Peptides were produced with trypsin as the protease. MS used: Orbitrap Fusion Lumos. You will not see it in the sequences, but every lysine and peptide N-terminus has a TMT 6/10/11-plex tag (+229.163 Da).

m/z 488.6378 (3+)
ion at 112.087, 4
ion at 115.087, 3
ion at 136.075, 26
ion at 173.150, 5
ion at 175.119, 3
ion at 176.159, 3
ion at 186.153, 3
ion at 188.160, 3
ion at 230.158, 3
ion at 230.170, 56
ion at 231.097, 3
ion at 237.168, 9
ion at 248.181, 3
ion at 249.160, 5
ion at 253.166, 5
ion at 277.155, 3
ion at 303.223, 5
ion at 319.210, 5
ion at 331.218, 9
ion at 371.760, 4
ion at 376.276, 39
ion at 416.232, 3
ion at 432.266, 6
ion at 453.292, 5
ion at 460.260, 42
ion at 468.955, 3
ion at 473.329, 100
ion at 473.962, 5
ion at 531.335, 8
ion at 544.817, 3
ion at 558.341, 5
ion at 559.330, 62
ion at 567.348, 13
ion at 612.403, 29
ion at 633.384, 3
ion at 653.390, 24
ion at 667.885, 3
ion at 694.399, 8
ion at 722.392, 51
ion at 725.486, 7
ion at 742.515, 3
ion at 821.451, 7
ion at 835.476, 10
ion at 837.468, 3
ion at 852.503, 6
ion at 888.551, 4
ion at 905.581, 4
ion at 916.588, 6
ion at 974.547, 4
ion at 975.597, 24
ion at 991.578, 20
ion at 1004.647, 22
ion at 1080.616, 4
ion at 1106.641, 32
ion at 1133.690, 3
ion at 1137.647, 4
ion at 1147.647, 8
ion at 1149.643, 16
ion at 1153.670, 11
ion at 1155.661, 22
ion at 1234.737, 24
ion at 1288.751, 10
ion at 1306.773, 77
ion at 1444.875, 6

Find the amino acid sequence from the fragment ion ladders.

From precursor m/z 488.6378 and charge 3+, the neutral mass comes to 1462.892 Da.

Take water plus a proton (19.018) as the start and read the y series from the C-terminus:
y1 376.276: +357.258 = K(+229.16)
y2 473.329: +97.053 = P
y4 742.515: +269.186 = a gap that may be L/I + R (this step gives no order)
y5 905.581: +163.066 = Y
y6 1004.647: +99.066 = V
y7 1133.690: +129.043 = E
From the last y ion to the intact peptide (MH+): 330.21 = T with the terminal +229.16

b series (read from the N-terminus; start 1.007, a proton):
b1 331.218: +330.211 = T with the terminal +229.16
b2 460.260: +129.042 = E
b3 559.330: +99.070 = V
b4 722.392: +163.062 = Y
b5 835.476: +113.084 = L/I
b6 991.578: +156.102 = R
(MH+ - H2O) less the final b ion: 454.31 = a gap that may be K(+229.16) + P (this step gives no order)

TEVYIRPK is the matched peptide, and its calculated mass is 1462.891 Da. The steps do not tell L from I, so the letters chosen there are not shown by the ladders.

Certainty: confident
Marked peaks:
- y1, 376.276
- y2, 473.329
- y2++, 237.168
- y4, 742.515
- y4++, 371.760
- y5, 905.581
- y5++, 453.292
- y6, 1004.647
- y7, 1133.690
- y7++, 567.348
- b1, 331.218
- b2, 460.260
- b3, 559.330
- b4, 722.392
- b5, 835.476
- b6, 991.578
- b7++, 544.817
- y3-NH3, 612.403
- y4-NH3, 725.486
- y5-NH3, 888.551
- y7-H2O++, 558.341
- b6-NH3, 974.547
- a1, 303.223
- a2, 432.266
- a3, 531.335
- a4, 694.399
- internal YI-CO, 249.160
- internal YI, 277.155
- R-NH3 immonium, 112.087
- Y immonium, 136.075
- whole tag, 230.170